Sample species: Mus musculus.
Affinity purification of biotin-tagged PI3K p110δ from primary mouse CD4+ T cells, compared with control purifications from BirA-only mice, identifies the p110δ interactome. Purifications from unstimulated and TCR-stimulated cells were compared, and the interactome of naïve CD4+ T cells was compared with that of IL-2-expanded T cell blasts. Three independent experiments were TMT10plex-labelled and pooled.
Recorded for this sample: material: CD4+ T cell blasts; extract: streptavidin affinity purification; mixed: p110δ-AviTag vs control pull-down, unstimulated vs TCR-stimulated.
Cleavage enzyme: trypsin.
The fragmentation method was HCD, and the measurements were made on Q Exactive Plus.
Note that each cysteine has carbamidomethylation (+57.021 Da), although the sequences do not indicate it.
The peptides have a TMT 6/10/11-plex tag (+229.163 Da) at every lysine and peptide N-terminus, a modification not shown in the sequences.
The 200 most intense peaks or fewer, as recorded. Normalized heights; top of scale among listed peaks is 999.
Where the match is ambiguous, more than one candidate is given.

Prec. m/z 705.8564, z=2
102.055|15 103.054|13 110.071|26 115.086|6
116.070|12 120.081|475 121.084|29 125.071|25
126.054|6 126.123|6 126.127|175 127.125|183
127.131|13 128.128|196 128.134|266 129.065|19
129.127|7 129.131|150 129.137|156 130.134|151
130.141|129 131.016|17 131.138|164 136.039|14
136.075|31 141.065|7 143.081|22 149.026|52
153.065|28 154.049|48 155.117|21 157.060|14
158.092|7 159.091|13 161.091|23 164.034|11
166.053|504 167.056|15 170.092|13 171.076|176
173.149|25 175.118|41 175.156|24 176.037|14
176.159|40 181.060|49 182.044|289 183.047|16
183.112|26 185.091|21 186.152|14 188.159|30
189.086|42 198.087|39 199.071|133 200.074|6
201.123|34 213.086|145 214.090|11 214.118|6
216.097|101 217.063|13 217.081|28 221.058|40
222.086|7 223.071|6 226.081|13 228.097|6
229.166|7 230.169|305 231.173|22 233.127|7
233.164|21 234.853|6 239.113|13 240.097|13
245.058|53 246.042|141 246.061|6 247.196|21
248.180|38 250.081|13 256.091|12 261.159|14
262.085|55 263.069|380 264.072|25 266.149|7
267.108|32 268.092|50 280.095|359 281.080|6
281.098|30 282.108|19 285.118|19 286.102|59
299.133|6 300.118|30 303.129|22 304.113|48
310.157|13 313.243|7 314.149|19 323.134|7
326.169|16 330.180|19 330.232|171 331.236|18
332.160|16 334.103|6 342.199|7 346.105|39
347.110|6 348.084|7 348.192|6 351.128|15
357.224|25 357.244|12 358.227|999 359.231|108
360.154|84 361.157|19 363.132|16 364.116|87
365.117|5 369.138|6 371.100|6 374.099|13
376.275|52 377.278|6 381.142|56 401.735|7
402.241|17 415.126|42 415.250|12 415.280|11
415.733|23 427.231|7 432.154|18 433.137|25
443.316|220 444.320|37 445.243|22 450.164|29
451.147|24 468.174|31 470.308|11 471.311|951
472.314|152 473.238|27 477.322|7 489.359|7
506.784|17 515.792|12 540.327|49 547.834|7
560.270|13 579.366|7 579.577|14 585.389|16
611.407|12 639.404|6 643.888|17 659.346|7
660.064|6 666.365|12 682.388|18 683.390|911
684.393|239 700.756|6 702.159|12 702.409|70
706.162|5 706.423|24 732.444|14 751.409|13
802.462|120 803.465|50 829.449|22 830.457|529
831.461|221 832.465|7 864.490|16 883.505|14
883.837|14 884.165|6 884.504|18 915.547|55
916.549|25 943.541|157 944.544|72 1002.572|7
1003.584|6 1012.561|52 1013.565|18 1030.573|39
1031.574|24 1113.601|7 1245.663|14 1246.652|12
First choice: QIPDFLSTNM(+15.99) - almost certain, 99%
Modified residues: oxidation on M10; Chemical formula: C59[13C]4H100N13[15N]O20S; Error: -5.7 ppm; Matched intensity: 79%; Cleavages seen: 8 of 9; Protein match: Dedicator of cytokinesis protein 2 (Dock2, Q8C3J5); Organism: Mus musculus; Order not fixed by the main ion series: P3-D4
Interpreted peaks: 358.227 is b1, 471.311 is b2, 683.390 is b4, 830.457 is b5, 166.053 is y1, 120.081 is imm. F, 263.069 is y2-NH3, 280.095 is y2, 230.169 is cleaved tag, 128.134 is tag reporter, 684.393 is b4 13C, 831.461 is b5 13C, 443.316 is a2, 128.128 is tag reporter, 127.125 is tag reporter, 171.076 is int(ST-H2O), 126.127 is tag reporter, 330.232 is a1, 131.138 is tag reporter, 943.541 is b6, 129.137 is tag reporter, 472.314 is b2 13C, 130.134 is tag reporter, 129.131 is tag reporter, 213.086 is int(PD), 130.141 is tag reporter, 802.462 is a5, 359.231 is b1 13C, 216.097 is y2-CH4SO, 364.116 is y3-NH3, 360.154 is int(PDF), 944.544 is b6 13C, 381.142 is y3, 915.547 is a6, 262.085 is y2-H2O, 1012.561 is b7-H2O, 803.465 is a5 13C, 189.086 is int(ST), 1030.573 is b7, 444.320 is a2 13C, 201.123 is int(LS), 468.174 is y4, 281.098 is y2 13C, 450.164 is y4-H2O, 121.084 is imm. F 13C, 473.238 is int(IPDF), 183.112 is int(LS-H2O), 916.549 is a6 13C, 264.072 is y2-NH3 13C, 1031.574 is b7 13C, 451.147 is y4-NH3, 161.091 is int(ST-CO), 231.173 is cleaved tag 13C, 303.129 is int(STN), 233.164 is int(FL-CO), 185.091 is int(PD-CO), 361.157 is int(PDF) 13C, 285.118 is int(STN-H2O), 330.180 is int(FLS-H2O), 1013.565 is b7-H2O 13C, 331.236 is a1 13C, 326.169 is int(IPD), 363.132 is y3-H2O, 102.055 is y1-CH4SO, 167.056 is y1 13C, 261.159 is int(FL), 1245.663 is b9, 560.270 is int(PDFLS), 127.131 is tag reporter, 666.365 is b4-NH3, 214.090 is int(PD) 13C, 1002.572 is a7, 832.465 is b5 13C2, 129.127 is tag reporter, 1113.601 is b8-H2O, 1003.584 is a7 13C, 126.123 is tag reporter, 348.192 is int(FLS), 365.117 is y3-NH3 13C